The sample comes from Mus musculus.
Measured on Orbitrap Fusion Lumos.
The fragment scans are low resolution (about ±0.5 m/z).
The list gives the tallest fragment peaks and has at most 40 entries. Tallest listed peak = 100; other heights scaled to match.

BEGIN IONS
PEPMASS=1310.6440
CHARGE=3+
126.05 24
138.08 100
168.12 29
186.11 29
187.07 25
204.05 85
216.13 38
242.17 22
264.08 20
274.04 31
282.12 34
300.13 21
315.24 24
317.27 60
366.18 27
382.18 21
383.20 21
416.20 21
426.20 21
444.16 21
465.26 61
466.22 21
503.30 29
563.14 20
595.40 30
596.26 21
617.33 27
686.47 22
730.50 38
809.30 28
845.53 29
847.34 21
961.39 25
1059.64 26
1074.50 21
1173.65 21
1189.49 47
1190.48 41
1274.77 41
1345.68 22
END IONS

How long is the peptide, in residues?
36 residues in total.

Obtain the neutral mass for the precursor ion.
That works out to 3928.910 Da: (m/z − 1.00728) × 3.

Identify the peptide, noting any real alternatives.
{"MIHT(ph)PDADLDVTNILQADEPTTLATNTLDLNSVLGK": "99%"}

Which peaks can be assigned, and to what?
y2 = 204.05, y3 = 317.27, y4 = 416.20, y5 = 503.30, y6 = 617.33, y7 = 730.50, y8 = 845.53, y10 = 1059.64, y11 = 1173.65, y12 = 1274.77, y13 = 1345.68, b3 = 382.18, b4 = 563.14, b4^2+ = 282.12, b8 = 961.39, b9 = 1074.50, b10 = 1189.49, b10^2+ = 595.40, b14^2+ = 809.30, y2-H2O = 186.11, b4-H3PO4 = 465.26, b4-H3PO4 iso1 = 466.22, b10 iso1 = 1190.48

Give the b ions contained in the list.
b3, b4, b8, b9, b10 and b14.

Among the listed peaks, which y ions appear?
y2, y3, y4, y5, y6, y7, y8, y10, y11, y12 and y13.